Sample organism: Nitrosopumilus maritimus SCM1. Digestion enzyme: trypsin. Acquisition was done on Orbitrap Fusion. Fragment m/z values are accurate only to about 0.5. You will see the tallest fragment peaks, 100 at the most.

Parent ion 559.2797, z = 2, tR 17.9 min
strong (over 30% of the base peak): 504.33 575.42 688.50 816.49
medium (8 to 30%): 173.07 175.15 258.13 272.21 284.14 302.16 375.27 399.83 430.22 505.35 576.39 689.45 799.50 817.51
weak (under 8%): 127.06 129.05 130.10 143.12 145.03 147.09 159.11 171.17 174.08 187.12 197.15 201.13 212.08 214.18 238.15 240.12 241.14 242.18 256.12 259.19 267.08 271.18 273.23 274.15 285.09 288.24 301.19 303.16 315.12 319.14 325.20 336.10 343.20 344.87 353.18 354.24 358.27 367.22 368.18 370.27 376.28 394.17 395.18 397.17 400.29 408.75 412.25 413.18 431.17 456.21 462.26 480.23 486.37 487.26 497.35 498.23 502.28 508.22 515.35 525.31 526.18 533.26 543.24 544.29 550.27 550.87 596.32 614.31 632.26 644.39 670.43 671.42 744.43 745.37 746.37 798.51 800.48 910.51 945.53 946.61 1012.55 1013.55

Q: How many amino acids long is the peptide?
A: 10 amino acid residues.

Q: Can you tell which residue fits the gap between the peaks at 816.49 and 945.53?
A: That is a gap of 129.04, so it matches glutamate (E) (residue mass 129.04).

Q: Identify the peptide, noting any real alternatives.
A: DGEQLAESLR
Conf.: almost certain, 99%

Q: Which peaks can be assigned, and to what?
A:
  575.42 y5
  688.50 y6
  504.33 y4
  816.49 y7
  576.39 y5 isotope
  689.45 y6 isotope
  375.27 y3
  302.16 b3
  817.51 y7 isotope
  173.07 b2
  430.22 b4
  799.50 y7-NH3
  284.14 b3-H2O
  399.83 y7-H2O^2
  505.35 y4 isotope
  175.15 y1
  543.24 b5
  376.28 y3 isotope
  288.24 y2
  412.25 b4-H2O
  145.03 a2
  274.15 a3
  800.48 y7-NH3 isotope
  945.53 y8
  486.37 y4-H2O
  358.27 y3-NH3
  525.31 b5-H2O
  431.17 b4 isotope
  798.51 y7-H2O
  408.75 y7^2
  596.32 b6-H2O
  544.29 b5 isotope

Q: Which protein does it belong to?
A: DNA-directed RNA polymerase subunit beta (Nmar_0347, A9A459), residues 523 to 532.